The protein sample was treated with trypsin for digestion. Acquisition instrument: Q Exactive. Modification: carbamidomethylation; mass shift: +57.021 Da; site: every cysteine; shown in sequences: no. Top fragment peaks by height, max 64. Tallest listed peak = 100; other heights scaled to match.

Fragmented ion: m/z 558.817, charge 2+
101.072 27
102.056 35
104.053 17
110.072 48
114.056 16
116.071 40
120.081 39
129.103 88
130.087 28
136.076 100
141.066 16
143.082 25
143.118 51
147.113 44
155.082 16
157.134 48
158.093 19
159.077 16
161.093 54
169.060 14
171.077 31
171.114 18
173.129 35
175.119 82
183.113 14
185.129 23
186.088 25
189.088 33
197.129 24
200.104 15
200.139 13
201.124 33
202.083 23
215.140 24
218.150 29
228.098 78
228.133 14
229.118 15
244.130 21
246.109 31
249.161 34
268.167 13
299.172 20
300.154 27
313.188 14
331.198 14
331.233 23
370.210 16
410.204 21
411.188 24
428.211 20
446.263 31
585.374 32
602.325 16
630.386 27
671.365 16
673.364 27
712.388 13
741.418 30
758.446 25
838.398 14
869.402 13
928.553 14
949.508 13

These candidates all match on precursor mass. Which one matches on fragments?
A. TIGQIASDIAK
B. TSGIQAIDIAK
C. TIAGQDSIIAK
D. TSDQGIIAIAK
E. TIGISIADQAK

B fits best.

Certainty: firm, 99%
Interpreted peaks: 101.072 = Q immonium, 129.103 = y1-H2O, 130.087 = y1-NH3, 147.113 = y1, 161.093 = a2, 171.077 = b2-H2O, 189.088 = b2, 200.139 = y2-H2O, 201.124 = y2-NH3, 218.150 = y2, 228.098 = b3-H2O, 246.109 = b3, 299.172 = GIQ internal, 300.154 = AID internal, 313.188 = IQA internal, 331.233 = y3, 370.210 = GIQA internal, 446.263 = y4, 630.386 = y6, 671.365 = b7, 741.418 = y7-NH3, 758.446 = y7, 928.553 = y9